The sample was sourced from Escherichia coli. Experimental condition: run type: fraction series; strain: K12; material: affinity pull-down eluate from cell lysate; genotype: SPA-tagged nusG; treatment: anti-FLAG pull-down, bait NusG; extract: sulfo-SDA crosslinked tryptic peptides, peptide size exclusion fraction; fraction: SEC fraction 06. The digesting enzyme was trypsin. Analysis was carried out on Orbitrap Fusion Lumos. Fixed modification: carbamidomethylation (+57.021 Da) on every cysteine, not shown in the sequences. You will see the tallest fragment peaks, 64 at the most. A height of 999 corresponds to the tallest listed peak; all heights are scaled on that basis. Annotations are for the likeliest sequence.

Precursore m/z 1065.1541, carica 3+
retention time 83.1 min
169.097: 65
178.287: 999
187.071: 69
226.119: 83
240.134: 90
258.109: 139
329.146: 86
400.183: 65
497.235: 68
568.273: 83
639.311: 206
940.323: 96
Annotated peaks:
329.15: y5^2+
639.31: y10^2+
258.11: b3 +AGE
Sequence: AGEEFNELETGYFVSKDEISKYHEDEK - 0.60
Neutral mass: 3192.440 Da